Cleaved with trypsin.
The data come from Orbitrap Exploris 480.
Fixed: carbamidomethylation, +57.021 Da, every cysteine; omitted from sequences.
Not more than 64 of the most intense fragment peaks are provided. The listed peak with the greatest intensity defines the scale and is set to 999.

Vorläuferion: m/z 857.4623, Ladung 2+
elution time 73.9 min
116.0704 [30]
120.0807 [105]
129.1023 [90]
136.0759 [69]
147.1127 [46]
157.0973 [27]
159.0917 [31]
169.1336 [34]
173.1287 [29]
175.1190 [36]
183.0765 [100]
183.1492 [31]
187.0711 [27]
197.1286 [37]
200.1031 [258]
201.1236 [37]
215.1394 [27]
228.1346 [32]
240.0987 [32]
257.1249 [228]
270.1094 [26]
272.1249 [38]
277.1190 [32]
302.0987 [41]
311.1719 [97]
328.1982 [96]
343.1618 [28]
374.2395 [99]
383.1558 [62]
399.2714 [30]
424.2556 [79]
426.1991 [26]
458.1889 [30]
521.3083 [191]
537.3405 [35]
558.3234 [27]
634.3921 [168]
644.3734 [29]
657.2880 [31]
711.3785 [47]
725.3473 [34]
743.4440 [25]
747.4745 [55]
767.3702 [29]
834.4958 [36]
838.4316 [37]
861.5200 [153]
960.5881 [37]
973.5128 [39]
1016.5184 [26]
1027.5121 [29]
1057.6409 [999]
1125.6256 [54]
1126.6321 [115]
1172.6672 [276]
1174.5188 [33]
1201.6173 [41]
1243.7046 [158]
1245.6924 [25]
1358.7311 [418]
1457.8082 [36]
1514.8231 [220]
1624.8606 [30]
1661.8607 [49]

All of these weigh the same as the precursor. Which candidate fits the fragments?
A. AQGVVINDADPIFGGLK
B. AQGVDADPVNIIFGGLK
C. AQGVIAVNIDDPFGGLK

Answer: B

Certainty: confident
Peak identities:
  147.1127 y1
  374.2395 y4
  521.3083 y5
  634.3921 y6
  747.4745 y7
  861.5200 y8
  960.5881 y9
  1057.6409 y10
  1172.6672 y11
  1243.7046 y12
  1358.7311 y13
  1457.8082 y14
  1514.8231 y15
  200.1031 b2
  257.1249 b3
  657.2880 b7
  129.1023 y1-H2O
  1624.8606 y16-H2O
  183.0765 b2-NH3
  240.0987 b3-NH3
  157.0973 internal-GV
  169.1336 internal-PV-CO
  187.0711 internal-DA
  197.1286 internal-PV
  228.1346 internal-NI
  272.1249 internal-GVD
  302.0987 internal-DAD
  311.1719 internal-PVN
  343.1618 internal-GVDA
  424.2556 internal-PVNI
  426.1991 internal-DPVN
  537.3405 internal-PVNII
  120.0807 immonium F